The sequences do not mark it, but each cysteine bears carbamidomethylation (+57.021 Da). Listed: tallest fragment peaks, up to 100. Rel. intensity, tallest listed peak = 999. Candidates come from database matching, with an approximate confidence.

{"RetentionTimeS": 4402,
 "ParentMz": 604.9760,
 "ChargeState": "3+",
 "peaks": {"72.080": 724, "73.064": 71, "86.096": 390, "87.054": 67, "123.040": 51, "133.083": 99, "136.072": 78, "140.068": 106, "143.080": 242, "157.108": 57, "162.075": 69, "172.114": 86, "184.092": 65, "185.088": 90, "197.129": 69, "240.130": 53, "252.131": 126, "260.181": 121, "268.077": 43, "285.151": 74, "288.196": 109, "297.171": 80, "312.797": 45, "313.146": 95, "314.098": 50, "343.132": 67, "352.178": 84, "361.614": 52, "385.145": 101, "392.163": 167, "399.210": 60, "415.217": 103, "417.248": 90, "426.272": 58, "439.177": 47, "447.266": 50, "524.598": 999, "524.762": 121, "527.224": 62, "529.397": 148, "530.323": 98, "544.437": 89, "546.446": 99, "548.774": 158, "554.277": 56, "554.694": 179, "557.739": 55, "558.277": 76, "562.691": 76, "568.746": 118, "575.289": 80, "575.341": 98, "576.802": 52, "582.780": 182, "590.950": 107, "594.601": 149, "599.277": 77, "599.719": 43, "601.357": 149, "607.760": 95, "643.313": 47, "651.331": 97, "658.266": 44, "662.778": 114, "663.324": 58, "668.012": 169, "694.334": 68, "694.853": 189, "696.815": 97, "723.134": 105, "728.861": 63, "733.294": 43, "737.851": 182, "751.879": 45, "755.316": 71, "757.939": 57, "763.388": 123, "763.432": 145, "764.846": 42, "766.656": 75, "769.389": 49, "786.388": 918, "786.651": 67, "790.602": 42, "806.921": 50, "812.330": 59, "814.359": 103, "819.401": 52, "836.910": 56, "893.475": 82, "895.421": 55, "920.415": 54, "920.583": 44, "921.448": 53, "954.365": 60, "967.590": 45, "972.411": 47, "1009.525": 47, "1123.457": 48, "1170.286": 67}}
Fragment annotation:
- y2, 288.196
- y3, 417.248
- y4, 530.323
- y5, 601.357
- y13^2, 694.334
- y14^2, 737.851
- y15^2, 786.388
- b2, 143.080
- b7, 554.277
- y1-18, 157.108
- y14-18^2, 728.861
- internal-PSGA, 313.146
- immonium V, 72.080
- immonium L/I, 86.096
- immonium Y, 136.072
Peptide: AAVPSGASTGVYEALELR and a sodium ion in place of a proton (+21.982 Da), position not fixed by the fragments
ID confidence: 40%
Runners-up: n/a
Precursor neutral mass: 1811.906 Da

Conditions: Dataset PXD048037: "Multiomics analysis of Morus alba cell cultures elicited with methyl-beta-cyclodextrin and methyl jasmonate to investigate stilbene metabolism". The biological material was derived from Morus alba. Recorded for this sample: material: suspension culture cells; extract: total protein, phenol extraction, tryptic digest. For digestion, trypsin was used. Instrument used: 6550 iFunnel Q-TOF LC/MS. Fragmentation used: CID.